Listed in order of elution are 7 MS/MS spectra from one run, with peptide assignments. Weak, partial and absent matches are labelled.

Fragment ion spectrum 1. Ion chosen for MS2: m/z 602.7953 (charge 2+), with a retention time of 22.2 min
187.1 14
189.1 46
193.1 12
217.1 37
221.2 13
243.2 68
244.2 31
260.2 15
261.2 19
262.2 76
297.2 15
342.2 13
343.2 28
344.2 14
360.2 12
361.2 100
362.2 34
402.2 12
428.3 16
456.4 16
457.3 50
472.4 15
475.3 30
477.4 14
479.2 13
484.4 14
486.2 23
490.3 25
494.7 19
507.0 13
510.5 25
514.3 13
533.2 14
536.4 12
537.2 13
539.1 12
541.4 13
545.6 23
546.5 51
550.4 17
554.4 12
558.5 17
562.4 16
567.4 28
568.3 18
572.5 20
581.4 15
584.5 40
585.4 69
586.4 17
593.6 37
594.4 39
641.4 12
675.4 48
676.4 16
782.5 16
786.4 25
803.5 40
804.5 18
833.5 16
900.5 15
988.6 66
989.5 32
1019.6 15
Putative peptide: SEGQQEALNTK, 85%
Measured neutral mass: 1203.576 Da | Stretches of unproven order: S1-E2, G3-Q4, L8-K11
Peak identities: 189.1: a2, 217.1: b2, 402.2: b4, 457.3: y4-H2O or y8-H2O++, 475.3: y4, 546.5: y5, 593.6: p-H2O++, 641.4: b6-H2O, 675.4: y6, 676.4: y6 isotope, 786.4: y7-NH3, 803.5: y7, 804.5: y7 isotope, 988.6: y9, 989.5: y9 isotope

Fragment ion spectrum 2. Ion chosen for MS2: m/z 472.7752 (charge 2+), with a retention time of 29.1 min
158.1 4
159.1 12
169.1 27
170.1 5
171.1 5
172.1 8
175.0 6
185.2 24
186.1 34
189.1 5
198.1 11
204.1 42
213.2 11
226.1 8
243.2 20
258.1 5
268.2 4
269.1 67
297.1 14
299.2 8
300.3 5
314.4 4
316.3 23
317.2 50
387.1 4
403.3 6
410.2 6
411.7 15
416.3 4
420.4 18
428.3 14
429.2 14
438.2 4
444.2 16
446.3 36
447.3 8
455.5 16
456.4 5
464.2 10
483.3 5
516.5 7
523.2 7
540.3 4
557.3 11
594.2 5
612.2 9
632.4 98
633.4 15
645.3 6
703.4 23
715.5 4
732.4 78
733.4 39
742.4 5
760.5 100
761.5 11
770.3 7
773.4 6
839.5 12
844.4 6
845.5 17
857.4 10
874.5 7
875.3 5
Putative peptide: unidentified
Measured neutral mass: 943.536 Da

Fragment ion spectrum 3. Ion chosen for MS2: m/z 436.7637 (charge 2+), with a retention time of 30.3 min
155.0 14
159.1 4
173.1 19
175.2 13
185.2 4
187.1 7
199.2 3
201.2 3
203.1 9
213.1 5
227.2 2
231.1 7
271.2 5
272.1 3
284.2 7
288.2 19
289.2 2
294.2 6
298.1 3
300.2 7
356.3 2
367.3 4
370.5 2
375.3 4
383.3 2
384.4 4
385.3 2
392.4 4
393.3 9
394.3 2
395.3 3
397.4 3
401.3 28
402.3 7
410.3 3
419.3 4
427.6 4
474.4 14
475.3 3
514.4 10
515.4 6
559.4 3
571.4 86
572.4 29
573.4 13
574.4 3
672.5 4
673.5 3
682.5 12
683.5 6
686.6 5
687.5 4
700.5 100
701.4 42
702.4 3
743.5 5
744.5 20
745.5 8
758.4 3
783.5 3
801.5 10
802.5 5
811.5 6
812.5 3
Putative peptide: ATEGLIIR, 99%
Measured neutral mass: 871.513 Da | Stretches of unproven order: none
Peak identities: 155.0: b2-H2O, 173.1: b2, 175.2: y1, 271.2: y2-NH3, 284.2: b3-H2O, 288.2: y2, 383.3: y3-H2O, 401.3: y3, 402.3: y3 isotope, 514.4: y4, 571.4: y5, 572.4: y5 isotope, 682.5: y6-H2O, 700.5: y6, 701.4: y6 isotope, 783.5: y7-H2O, 801.5: y7, 802.5: y7 isotope

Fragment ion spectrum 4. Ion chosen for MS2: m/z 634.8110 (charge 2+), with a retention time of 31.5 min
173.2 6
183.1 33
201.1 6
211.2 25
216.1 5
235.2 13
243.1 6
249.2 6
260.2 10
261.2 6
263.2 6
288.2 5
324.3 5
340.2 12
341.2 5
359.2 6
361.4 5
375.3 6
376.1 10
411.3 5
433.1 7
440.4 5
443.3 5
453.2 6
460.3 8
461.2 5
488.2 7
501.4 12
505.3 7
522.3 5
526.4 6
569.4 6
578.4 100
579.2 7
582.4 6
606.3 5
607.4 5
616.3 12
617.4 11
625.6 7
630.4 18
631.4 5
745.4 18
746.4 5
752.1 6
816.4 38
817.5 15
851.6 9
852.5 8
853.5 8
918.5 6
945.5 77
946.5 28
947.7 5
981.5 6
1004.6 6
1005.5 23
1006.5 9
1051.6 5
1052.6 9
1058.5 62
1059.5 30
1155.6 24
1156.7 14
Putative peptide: IPLEADEYYR, 98%
Measured neutral mass: 1267.607 Da | Stretches of unproven order: Y8-R10
Peak identities: 183.1: a2, 211.2: b2, 324.3: b3, 501.4: y3, 578.4: y9++, 630.4: y4, 631.4: y4 isotope, 745.4: y5, 746.4: y5 isotope, 816.4: y6, 817.5: y6 isotope, 945.5: y7, 946.5: y7 isotope, 1058.5: y8, 1059.5: y8 isotope, 1155.6: y9, 1156.7: y9 isotope

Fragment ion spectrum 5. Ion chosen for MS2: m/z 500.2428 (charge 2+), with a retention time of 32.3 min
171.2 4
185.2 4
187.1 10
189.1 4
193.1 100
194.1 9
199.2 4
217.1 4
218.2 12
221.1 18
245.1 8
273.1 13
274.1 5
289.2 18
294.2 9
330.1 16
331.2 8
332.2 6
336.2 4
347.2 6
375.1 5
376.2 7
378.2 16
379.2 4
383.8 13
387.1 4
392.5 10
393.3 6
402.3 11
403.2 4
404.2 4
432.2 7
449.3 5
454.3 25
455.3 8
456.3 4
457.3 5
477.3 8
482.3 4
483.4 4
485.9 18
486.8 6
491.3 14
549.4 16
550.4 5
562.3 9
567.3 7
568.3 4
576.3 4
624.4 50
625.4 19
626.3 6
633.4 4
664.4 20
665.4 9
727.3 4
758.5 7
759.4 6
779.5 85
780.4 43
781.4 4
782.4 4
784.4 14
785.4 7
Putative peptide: GYDDFLAAK, 85%
Measured neutral mass: 998.471 Da | Stretches of unproven order: G1-Y2, A8-K9
Peak identities: 193.1: a2, 218.2: y2, 221.1: b2, 289.2: y3, 336.2: b3, 402.3: y4, 403.2: y4 isotope, 491.3: p-H2O++, 549.4: y5, 550.4: y5 isotope, 664.4: y6, 665.4: y6 isotope, 779.5: y7, 780.4: y7 isotope, 782.4: b7

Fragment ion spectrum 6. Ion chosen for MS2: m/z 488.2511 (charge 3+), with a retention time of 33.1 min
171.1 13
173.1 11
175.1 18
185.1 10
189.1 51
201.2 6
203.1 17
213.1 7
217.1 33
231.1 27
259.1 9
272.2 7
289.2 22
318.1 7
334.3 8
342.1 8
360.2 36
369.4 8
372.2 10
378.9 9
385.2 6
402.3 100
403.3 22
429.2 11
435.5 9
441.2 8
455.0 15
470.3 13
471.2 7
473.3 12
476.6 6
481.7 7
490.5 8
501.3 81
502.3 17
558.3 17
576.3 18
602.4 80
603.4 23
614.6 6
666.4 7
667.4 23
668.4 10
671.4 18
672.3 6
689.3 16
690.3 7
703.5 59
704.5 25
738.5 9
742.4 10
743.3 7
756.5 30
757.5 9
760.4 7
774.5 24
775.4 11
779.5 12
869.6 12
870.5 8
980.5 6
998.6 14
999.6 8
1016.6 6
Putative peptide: unknown
Measured neutral mass: 1461.731 Da

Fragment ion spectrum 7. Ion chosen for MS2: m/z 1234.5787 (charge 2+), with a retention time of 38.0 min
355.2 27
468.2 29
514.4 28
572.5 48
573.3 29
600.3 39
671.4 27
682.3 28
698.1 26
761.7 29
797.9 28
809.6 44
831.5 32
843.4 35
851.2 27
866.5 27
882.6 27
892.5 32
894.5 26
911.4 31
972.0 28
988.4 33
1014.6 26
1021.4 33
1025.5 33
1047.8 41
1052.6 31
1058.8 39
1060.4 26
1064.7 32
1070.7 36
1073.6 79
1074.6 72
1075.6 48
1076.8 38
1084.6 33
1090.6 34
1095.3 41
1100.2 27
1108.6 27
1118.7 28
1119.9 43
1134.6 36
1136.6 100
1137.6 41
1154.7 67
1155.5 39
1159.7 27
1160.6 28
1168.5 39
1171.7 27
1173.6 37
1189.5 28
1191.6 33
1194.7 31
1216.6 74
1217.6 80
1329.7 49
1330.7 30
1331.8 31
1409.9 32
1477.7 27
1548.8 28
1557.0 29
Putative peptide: unidentified
Measured neutral mass: 2467.143 Da

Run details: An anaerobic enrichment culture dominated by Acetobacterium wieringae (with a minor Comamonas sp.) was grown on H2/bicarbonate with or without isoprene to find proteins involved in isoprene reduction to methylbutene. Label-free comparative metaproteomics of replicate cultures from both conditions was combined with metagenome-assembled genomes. Sample details: organism: enrichment culture (Acetobacterium wieringae and Comamonas sp.); material: cells; medium: H2/bicarbonate minimal medium; treatment: no isoprene; time: 10 days. Protease: trypsin. Spectra from Orbitrap Fusion Lumos, fragmentation method HCD. Low-resolution MS/MS; allow 0.5 m/z on fragment masses.